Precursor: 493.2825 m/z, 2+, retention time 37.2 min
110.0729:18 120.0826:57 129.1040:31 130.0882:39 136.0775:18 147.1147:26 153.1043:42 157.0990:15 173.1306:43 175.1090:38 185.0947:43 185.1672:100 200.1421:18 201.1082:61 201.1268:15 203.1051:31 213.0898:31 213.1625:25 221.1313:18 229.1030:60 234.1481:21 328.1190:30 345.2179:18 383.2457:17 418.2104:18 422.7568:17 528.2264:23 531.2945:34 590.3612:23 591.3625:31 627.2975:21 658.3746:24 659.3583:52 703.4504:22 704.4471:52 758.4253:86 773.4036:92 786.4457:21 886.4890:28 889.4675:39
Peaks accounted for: y1 +K = 147.1147 | y3 +HV = 383.2457 | y5 +FQ = 658.3746 | y6 +D = 773.4036 | y7 +L = 886.4890 | b2 +VL = 213.1625 | y1-H2O = 129.1040 | y1-NH3 = 130.0882 | a2 = 185.1672 | internal DFQH = 528.2264 | imm. H = 110.0729 | imm. F = 120.0826
Putative peptide: VLDFQHVK
Estimated probability: 99%
Mods: none
Elemental formula: C46H72N12O12
Explained intensity: 34%
Bond coverage: 5 of 7
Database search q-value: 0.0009
Precursor neutral mass: 984.550 Da

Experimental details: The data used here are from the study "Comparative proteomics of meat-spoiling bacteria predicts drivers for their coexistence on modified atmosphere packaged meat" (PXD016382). The sample: material: bacterial cells; medium: meat simulation medium; time: exponential growth phase. The sample was digested using trypsin. Fragmentation was carried out by HCD, with Q Exactive HF-X as the instrument.